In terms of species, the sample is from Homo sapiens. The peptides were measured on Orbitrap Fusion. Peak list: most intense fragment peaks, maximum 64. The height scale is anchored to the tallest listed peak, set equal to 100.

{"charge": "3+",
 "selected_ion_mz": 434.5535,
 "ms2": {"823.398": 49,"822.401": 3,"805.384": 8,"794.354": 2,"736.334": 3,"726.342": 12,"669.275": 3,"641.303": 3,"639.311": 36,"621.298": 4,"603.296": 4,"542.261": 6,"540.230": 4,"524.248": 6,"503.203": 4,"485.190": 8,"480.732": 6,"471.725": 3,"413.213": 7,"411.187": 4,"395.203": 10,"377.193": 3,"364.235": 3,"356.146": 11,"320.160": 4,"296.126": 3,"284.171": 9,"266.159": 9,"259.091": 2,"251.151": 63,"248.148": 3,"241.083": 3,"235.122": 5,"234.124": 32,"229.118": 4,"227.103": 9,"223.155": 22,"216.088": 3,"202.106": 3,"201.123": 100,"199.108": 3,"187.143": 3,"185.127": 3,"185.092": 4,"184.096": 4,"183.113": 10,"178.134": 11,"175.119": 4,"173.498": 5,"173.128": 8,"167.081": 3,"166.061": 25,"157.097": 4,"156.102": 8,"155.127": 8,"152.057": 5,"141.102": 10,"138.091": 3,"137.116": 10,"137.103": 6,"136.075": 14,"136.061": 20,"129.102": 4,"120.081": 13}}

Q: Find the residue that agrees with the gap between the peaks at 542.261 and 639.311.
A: Delta = 97.050; match: proline (P) (residue mass 97.053).

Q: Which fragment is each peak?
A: 155.127 y1, 284.171 y2, 413.213 y3, 542.261 y4, 639.311 y5, 320.160 y5^2, 726.342 y6, 823.398 y7, 480.732 y8^2, 229.118 b2, 137.116 y1-H2O, 266.159 y2-H2O, 395.203 y3-H2O, 524.248 y4-H2O, 621.298 y5-H2O, 805.384 y7-H2O, 471.725 y8-H2O^2, 201.123 a2, 157.097 internal-PS-CO, 167.081 internal-PS-H2O, 185.092 internal-PS, 199.108 internal-PE-CO, 223.155 internal-LH-CO, 227.103 internal-PE, 235.122 internal-HP, 241.083 internal-EE-H2O, 251.151 internal-LH, 259.091 internal-EE, 356.146 internal-PEE, 364.235 internal-LLH, 411.187 internal-PSPE, 485.190 internal-PEEE, 540.230 internal-PSPEE, 669.275 internal-PSPEEE

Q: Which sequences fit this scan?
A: DLLHPSPEEEK[Label:13C(6)15N(2)] (prob. 0.99)

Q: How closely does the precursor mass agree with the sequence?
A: m/z calculated: 434.5536. Resulting error: -0.3 ppm.

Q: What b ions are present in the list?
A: b2.

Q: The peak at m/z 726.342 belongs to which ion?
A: The peak at m/z 726.342 belongs to y6, i.e. the last 6 residues (SPEEEK), charge 1+.

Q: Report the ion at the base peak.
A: mz=201.123; ion=a2; description=the first 2 residues (DL), charge 1+, minus CO